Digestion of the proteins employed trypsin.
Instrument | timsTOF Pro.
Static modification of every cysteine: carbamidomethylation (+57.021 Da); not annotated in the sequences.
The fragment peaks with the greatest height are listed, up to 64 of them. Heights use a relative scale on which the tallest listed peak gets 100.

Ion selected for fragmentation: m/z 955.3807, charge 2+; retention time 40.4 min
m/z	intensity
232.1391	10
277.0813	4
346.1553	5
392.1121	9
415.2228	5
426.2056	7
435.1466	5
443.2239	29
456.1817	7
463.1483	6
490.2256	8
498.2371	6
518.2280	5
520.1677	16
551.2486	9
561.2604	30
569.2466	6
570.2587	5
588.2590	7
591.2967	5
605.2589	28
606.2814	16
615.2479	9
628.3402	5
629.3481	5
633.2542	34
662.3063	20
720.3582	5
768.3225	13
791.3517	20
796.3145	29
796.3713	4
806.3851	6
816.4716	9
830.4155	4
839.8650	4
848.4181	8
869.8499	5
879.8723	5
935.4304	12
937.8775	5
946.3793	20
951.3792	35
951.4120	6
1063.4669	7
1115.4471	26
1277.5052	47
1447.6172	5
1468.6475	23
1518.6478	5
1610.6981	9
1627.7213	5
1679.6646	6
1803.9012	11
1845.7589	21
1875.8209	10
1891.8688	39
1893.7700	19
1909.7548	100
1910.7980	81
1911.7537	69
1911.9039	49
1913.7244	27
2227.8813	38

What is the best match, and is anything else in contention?
M(ox)EDAGIYYCETAEEGR - 99%

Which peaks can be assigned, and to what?
- y2, 232.1391
- b2, 277.0813
- b3, 392.1121
- b4, 463.1483
- y4, 490.2256
- b5, 520.1677
- y5, 561.2604
- a6, 605.2589
- b6-H2O, 615.2479
- b6, 633.2542
- y6, 662.3063
- a7, 768.3225
- y7, 791.3517
- b7, 796.3145
- prec-H2O^2+, 946.3793
- y8, 951.3792
- y10, 1277.5052
- y12, 1447.6172
- y13, 1518.6478
- prec, 1909.7548

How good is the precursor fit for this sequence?
Since the calculated m/z is 955.3826, the error works out to -2.0 ppm.